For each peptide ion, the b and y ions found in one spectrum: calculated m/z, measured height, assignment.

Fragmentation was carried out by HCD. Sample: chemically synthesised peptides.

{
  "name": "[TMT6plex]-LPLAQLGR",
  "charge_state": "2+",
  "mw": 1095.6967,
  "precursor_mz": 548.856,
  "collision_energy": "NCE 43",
  "ions": [[175.1190,42,"y(1)"],[232.1404,11,"y(2)"],[329.2057,2,"y(6)++"],[343.2543,87,"b(1)"],[345.2245,10,"y(3)"],[377.7321,1,"y(7)++"],[440.3070,7,"b(2)"],[473.2831,6,"y(4)"],[544.3202,16,"y(5)"],[553.3911,33,"b(3)"],[624.4282,28,"b(4)"],[657.4042,9,"y(6)"],[752.4868,17,"b(5)"],[754.4570,100,"y(7)"],[865.5709,2,"b(6)"]]
}

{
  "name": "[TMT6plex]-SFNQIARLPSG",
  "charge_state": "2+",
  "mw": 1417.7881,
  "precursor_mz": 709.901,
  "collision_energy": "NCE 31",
  "ions": [[163.0713,2,"y(2)"],[260.1241,65,"y(3)"],[317.2022,28,"b(1)"],[373.2082,14,"y(4)"],[464.2707,12,"b(2)"],[523.8008,100,"b(7)++"],[529.3093,8,"y(5)"],[578.3136,12,"b(3)"],[580.3429,53,"b(8)++"],[600.3464,17,"y(6)"],[628.8693,10,"b(9)++"],[672.3853,23,"b(10)++"],[706.3721,33,"b(4)"],[713.4304,13,"y(7)"],[819.4562,20,"b(5)"],[841.4890,7,"y(8)"],[890.4933,12,"b(6)"],[955.5320,15,"y(9)"],[1102.6003,16,"y(10)"],[1159.6785,4,"b(8)"]]
}

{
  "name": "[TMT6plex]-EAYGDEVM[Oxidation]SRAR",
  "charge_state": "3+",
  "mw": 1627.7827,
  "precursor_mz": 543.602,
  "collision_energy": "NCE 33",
  "ions": [[175.1190,16,"y(1)"],[201.6322,4,"y(3)++"],[245.1482,7,"y(4)++"],[246.1561,5,"y(2)"],[318.6660,2,"y(5)++"],[359.2128,8,"b(1)"],[368.2001,31,"y(6)++"],[402.2572,1,"y(3)"],[430.2499,10,"b(2)"],[432.7214,100,"y(7)++"],[489.2892,2,"y(4)"],[490.2349,1,"y(8)++"],[518.7457,1,"y(9)++"],[593.3132,6,"b(3)"],[600.2773,1,"y(10)++"],[635.7959,3,"y(11)++"],[636.3246,3,"y(5)"],[650.3347,4,"b(4)"],[692.3242,3,"b(10)++"],[727.8428,4,"b(11)++"],[765.3616,34,"b(5)"],[894.4042,16,"b(6)"],[993.4727,2,"b(7)"]]
}

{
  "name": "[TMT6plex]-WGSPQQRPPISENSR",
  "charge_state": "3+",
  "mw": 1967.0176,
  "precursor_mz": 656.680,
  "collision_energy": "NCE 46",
  "ions": [[175.1190,52,"y(1)"],[262.1510,11,"y(2)"],[376.1939,27,"y(3)"],[401.7063,2,"y(7)++"],[416.2495,24,"b(1)"],[450.2327,5,"y(8)++"],[473.2710,37,"b(2)"],[505.2365,6,"y(4)"],[535.2906,13,"b(7)++"],[560.3030,100,"b(3)"],[583.8170,2,"b(8)++"],[592.2686,24,"y(5)"],[632.3434,2,"b(9)++"],[656.3419,2,"y(11)++"],[657.3558,12,"b(4)"],[688.8854,1,"b(10)++"],[704.8682,3,"y(12)++"],[705.3526,13,"y(6)"],[776.8950,3,"y(14)++"],[785.4144,19,"b(5)"],[796.9228,2,"b(12)++"],[802.4053,33,"y(7)"],[853.9442,1,"b(13)++"],[897.4603,5,"b(14)++"],[899.4581,66,"y(8)"],[913.4730,6,"b(6)"],[1408.7291,2,"y(12)"]]
}

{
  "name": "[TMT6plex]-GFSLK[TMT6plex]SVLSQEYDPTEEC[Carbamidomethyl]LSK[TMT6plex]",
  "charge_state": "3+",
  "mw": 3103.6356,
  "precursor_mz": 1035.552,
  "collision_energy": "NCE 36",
  "ions": [[287.1917,4,"b(1)"],[376.2757,22,"y(1)"],[434.2601,4,"b(2)"],[463.3078,27,"y(2)"],[496.3207,9,"b(5)++"],[521.2921,6,"b(3)"],[539.8367,19,"b(6)++"],[576.3918,16,"y(3)"],[589.3709,34,"b(7)++"],[596.8077,10,"y(8)++"],[634.3762,5,"b(4)"],[645.9129,32,"b(8)++"],[689.4290,21,"b(9)++"],[736.4225,22,"y(4)"],[753.4583,23,"b(10)++"],[817.9796,49,"b(11)++"],[865.4651,22,"y(5)"],[899.5112,13,"b(12)++"],[957.0247,100,"b(13)++"],[991.6341,7,"b(5)"],[994.5077,16,"y(6)"],[1005.5510,3,"b(14)++"],[1056.0748,3,"b(15)++"],[1078.6661,7,"b(6)"],[1095.5553,9,"y(7)"],[1120.5962,4,"b(16)++"],[1177.7345,9,"b(7)"],[1185.1174,4,"b(17)++"],[1192.6082,88,"y(8)"],[1236.1406,1,"y(17)++"],[1265.1328,2,"b(18)++"],[1290.8186,8,"b(8)"],[1292.6826,1,"y(18)++"],[1307.6350,14,"y(9)"],[1336.1987,1,"y(19)++"],[1377.8506,3,"b(9)"],[1470.6984,6,"y(10)"],[1505.9092,2,"b(10)"],[1599.7410,4,"y(11)"],[1634.9518,2,"b(11)"],[1798.0151,1,"b(12)"],[1913.0420,5,"b(13)"]]
}

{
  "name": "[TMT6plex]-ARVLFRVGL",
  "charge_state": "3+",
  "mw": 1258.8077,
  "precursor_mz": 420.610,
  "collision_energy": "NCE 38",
  "ions": [[132.1019,33,"y(1)"],[189.1234,28,"y(2)"],[229.1579,62,"b(2)++"],[278.6920,4,"b(3)++"],[288.1918,6,"y(3)"],[301.2073,21,"b(1)"],[335.2341,17,"b(4)++"],[408.7683,26,"b(5)++"],[444.2929,19,"y(4)"],[591.3613,100,"y(5)"],[704.4454,41,"y(6)"],[803.5138,22,"y(7)"],[816.5293,6,"b(5)"]]
}

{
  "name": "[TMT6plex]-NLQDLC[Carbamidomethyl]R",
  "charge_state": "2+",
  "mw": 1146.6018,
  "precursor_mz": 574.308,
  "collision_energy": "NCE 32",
  "ions": [[175.1190,36,"y(1)"],[335.1496,3,"y(2)"],[344.2131,12,"b(1)"],[448.2337,81,"y(3)"],[457.2972,11,"b(2)"],[563.2606,4,"y(4)"],[585.3558,11,"b(3)"],[691.3192,7,"y(5)"],[700.3827,100,"b(4)"],[804.4033,9,"y(6)"],[813.4668,25,"b(5)"],[973.4974,16,"b(6)"]]
}